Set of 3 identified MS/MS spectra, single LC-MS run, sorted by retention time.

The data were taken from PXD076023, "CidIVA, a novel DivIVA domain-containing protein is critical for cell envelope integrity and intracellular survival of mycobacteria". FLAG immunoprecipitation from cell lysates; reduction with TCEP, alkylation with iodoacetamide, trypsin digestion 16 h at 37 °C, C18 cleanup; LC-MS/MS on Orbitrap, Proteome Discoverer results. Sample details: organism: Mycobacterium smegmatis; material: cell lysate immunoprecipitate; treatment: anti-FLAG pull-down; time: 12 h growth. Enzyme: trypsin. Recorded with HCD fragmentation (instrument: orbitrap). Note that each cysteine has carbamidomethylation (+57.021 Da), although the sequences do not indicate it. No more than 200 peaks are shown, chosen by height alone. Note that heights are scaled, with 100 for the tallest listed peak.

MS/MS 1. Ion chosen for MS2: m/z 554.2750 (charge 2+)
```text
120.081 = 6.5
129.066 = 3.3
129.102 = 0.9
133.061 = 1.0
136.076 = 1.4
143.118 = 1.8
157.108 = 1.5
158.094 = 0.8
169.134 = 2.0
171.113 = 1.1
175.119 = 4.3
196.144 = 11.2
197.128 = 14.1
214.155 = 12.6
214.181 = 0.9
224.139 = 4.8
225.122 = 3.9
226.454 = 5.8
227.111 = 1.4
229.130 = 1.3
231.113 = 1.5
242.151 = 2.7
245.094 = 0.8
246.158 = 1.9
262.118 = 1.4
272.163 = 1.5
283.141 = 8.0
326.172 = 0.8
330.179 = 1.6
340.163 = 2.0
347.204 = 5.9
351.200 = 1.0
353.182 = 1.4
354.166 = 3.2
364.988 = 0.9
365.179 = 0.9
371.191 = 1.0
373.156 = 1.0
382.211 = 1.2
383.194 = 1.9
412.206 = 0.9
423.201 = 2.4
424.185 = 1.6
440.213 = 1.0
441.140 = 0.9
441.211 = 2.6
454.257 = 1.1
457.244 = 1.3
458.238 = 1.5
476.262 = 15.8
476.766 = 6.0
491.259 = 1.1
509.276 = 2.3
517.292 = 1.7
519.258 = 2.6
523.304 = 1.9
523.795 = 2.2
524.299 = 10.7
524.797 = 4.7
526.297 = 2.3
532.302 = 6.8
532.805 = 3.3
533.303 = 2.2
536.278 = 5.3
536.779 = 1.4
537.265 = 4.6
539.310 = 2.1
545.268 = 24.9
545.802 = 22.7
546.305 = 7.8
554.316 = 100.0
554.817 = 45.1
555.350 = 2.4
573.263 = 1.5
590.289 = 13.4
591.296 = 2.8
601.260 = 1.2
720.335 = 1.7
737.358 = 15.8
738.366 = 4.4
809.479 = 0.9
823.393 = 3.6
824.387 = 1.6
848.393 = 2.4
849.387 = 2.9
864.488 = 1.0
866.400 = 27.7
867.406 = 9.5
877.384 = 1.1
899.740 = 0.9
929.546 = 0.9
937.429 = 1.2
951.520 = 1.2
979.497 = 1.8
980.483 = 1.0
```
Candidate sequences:
* QIEFNETAR, probability 99%
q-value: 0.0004
What each peak is:
120.081  immonium F
157.108  y1-H2O
158.094  y1-NH3
175.119  y1
214.155  a2
224.139  b2-H2O
225.122  b2-NH3
229.130  y2-NH3
242.151  b2
246.158  y2
262.118  int. FN
330.179  y3-NH3
347.204  y3
353.182  b3-H2O
354.166  b3-NH3
371.191  b3
458.238  y4-H2O
545.268  parent-H2O++
573.263  y5-NH3
590.289  y5
591.296  y5 13C
720.335  y6-NH3
737.358  y6
738.366  y6 13C
848.393  y7-H2O
866.400  y7
867.406  y7 13C

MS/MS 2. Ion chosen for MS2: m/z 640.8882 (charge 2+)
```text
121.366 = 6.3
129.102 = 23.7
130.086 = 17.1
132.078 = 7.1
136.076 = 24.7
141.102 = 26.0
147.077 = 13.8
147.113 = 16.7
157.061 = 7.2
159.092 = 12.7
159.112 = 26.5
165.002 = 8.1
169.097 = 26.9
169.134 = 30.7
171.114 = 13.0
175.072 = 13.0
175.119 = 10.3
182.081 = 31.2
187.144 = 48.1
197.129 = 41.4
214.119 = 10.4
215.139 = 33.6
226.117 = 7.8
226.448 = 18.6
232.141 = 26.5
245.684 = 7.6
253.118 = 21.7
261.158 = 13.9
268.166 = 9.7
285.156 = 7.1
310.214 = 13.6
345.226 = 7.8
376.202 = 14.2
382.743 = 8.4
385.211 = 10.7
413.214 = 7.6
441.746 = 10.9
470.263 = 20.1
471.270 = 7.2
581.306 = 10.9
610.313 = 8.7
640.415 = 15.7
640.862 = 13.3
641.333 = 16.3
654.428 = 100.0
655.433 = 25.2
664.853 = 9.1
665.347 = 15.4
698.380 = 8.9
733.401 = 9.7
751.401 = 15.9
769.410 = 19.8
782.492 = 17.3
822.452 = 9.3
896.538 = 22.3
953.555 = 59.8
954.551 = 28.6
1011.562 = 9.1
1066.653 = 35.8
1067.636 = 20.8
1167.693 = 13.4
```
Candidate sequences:
* ITLGNQPVLIGR, probability 99%
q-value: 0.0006
What each peak is:
171.114  int. LG
175.119  y1
187.144  a2
197.129  b2-H2O
215.139  b2
232.141  y2
285.156  int. LGN
310.214  b3-H2O
345.226  y3
413.214  int. LGNQ
610.313  b6-NH3
654.428  y6
655.433  y6 13C
782.492  y7
896.538  y8
953.555  y9
954.551  y9 13C
1066.653  y10
1167.693  y11

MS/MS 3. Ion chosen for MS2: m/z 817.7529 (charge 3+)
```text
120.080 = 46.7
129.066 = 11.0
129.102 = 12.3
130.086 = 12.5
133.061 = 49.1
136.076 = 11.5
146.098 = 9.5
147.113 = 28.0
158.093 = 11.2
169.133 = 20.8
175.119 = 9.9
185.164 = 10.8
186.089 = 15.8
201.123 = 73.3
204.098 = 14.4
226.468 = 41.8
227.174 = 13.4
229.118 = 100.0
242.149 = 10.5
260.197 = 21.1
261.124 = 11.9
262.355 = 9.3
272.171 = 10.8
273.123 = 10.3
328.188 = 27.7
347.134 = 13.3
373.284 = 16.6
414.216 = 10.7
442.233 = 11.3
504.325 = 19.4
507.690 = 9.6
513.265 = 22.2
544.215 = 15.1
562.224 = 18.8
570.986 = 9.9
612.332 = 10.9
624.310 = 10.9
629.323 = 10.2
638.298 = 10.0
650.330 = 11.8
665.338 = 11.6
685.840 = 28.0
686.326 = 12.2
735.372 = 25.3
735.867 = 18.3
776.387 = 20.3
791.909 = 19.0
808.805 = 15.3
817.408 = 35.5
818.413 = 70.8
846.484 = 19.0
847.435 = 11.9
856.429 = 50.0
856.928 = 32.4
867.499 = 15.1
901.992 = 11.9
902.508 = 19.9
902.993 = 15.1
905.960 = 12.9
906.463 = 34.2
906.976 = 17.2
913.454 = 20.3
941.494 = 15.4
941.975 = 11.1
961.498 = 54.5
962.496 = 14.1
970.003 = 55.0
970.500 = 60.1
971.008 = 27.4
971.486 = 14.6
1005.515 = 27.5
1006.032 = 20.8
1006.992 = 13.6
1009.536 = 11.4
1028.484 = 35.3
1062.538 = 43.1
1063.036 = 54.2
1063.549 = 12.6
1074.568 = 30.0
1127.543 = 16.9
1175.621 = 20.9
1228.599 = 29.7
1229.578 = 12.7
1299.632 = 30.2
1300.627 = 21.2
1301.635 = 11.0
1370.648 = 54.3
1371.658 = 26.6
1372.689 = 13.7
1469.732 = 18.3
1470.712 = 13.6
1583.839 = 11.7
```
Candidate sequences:
* DLVNAGAVELVAATVDHGVSSEAAR, probability 99%
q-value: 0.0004
What each peak is:
129.066  int. AG
158.093  y1-NH3
175.119  y1
186.089  int. NA
201.123  a2
229.118  b2
242.149  int. VAA
328.188  b3
442.233  b4
513.265  b5
624.310  b7-NH3
650.330  y13++
685.840  y14++
735.372  y15++
735.867  y15++ 13C
776.387  y8
791.909  y16++
847.435  y17-H2O++
856.429  y17++
856.928  y17++ 13C
905.960  y18++
913.454  y9
941.494  y19++
961.498  y20-NH3++
970.003  y20++
970.500  y20++ 13C
971.008  y20++ 13C2
1005.515  y21++
1028.484  y10
1062.538  y22++
1063.036  y22++ 13C
1127.543  y11
1228.599  y12
1299.632  y13
1300.627  y13 13C
1301.635  y13 13C2
1370.648  y14
1371.658  y14 13C
1469.732  y15